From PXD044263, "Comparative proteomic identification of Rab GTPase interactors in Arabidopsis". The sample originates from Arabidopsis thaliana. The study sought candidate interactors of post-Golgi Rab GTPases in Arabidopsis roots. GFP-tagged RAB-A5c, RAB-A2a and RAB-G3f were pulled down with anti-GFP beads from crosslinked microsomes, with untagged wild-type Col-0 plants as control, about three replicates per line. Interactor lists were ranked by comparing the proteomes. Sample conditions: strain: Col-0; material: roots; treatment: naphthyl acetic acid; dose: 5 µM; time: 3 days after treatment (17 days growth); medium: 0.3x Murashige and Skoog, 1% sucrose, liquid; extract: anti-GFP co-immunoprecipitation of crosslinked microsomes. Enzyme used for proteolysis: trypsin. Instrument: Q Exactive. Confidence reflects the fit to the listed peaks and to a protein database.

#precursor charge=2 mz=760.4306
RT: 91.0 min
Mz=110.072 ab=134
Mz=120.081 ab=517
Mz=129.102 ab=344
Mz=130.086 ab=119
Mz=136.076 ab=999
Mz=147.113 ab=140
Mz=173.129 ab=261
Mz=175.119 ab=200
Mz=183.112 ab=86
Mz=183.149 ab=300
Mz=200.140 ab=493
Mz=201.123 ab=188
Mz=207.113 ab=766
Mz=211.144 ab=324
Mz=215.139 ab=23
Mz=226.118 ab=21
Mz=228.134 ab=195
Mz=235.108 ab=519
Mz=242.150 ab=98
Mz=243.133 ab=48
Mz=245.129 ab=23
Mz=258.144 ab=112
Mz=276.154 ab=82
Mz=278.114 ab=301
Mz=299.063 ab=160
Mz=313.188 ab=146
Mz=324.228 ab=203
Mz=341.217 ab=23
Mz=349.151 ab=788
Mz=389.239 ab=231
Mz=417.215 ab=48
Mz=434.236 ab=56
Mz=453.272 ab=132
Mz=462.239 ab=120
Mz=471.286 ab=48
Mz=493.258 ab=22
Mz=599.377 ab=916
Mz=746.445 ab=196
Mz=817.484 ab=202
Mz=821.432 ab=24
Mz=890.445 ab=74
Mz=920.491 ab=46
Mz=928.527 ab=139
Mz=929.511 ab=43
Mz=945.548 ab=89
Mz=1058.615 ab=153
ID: AYNILQAFPLLEK (very strong, 99%)
Modifications: none
Molecular formula: C73H114N16O19
Mass error: +1.3 ppm
Bond coverage: 10 of 12
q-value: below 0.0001
Order not fixed by the main ion series: A1-Y2, P9-L10
What each peak is: 136.076: Y immonium, 599.377: y5, 349.151: b3, 207.113: a2, 235.108: b2, 120.081: F immonium, 200.140: internal-NI-CO, 129.102: y1-H2O, 211.144: internal-PL, 278.114: internal-YN, 183.149: internal-PL-CO, 389.239: y3, 324.228: internal-PLL, 817.484: y7, 746.445: y6, 228.134: internal-NI, 1058.615: y9, 313.188: internal-LQA, 147.113: y1, 928.527: y8-NH3, 453.272: internal-PLLE, 462.239: b4, 130.086: y1-NH3, 258.144: y2-H2O, 242.150: internal-LQ, 945.548: y8, 276.154: y2, 243.133: internal-LE, 245.129: internal-FP, 341.217: internal-NIL, 215.139: internal-LE-CO